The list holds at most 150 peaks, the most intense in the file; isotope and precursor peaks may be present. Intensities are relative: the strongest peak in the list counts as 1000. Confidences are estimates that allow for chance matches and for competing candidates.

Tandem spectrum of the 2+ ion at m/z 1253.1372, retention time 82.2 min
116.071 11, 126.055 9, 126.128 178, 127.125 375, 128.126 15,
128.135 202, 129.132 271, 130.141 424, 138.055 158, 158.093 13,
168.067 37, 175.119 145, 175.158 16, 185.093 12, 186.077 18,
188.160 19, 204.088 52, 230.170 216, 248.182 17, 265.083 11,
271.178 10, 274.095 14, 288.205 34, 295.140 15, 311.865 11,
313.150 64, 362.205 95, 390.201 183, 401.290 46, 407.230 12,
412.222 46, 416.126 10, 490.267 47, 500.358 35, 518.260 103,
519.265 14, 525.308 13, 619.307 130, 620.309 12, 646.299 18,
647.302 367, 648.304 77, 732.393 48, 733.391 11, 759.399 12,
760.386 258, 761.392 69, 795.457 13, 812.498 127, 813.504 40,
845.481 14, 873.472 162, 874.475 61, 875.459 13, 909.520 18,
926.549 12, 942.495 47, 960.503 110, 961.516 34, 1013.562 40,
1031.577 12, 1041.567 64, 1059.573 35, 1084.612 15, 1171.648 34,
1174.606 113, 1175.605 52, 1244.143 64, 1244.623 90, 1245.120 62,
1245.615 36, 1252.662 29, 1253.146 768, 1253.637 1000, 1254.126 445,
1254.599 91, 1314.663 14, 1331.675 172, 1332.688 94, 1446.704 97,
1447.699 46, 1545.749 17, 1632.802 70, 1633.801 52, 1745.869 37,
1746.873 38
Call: [TMT6plex]-C[Carbamidomethyl]QEILSVDC[Carbamidomethyl]SASNPSQVLLR
Conf.: 99%
Alternatives: none
PTMs: a TMT 6/10/11-plex tag on the N-terminus, carbamidomethylation on C1 and carbamidomethylation on C9
Monoisotopic mass: 2504.2566 Da
Intensity explained: 64%
Bond coverage: 16 of 19
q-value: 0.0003
From protein: Clusterin (CLU, A0ABI7ZKA1)
Protein's organism: Felis catus
Observed mass: 2504.260 Da
Stretches of unproven order: A11-S12, P14-Q16
Explained peaks: 175.12 (y1), 288.21 (y2), 401.29 (y3), 500.36 (y4), 812.50 (y7), 926.55 (y8), 1084.61 (y10), 1171.65 (y11), 1331.68 (y12), 1446.70 (y13), 1632.80 (y15), 390.20 (b1), 518.26 (b2), 647.30 (b3), 760.39 (b4), 873.47 (b5), 960.50 (b6), 1059.57 (b7), 1174.61 (b8), 158.09 (y1-NH3), 271.18 (y2-NH3), 909.52 (y8-NH3), 942.50 (b6-H2O), 1041.57 (b7-H2O), 362.21 (a1), 490.27 (a2), 619.31 (a3), 732.39 (a4), 845.48 (a5), 1031.58 (a7), 1244.14 (precursor-H2O++), 1244.62 (precursor-NH3++), 185.09 (int PS), 295.14 (int PSQ-H2O), 313.15 (int PSQ), 412.22 (int PSQV), 230.17 (intact tag), 126.13 (reporter), 127.13 (reporter), 128.13 (reporter), 128.14 (reporter), 129.13 (reporter), 130.14 (reporter), 519.27 (b2 isotope), 620.31 (a3 isotope), 648.30 (b3 isotope), 733.39 (a4 isotope), 761.39 (b4 isotope), 813.50 (y7 isotope), 874.48 (b5 isotope), 1175.61 (b8 isotope), 1245.12 (precursor-NH3++ isotope), 1245.62 (precursor-NH3++ 2nd isotope), 1332.69 (y12 isotope), 1447.70 (y13 isotope), 1633.80 (y15 isotope)

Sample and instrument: The origin of the sample is Felis catus. Sample details: material: serum. Protease for the digest: trypsin. The instrument used was Q Exactive.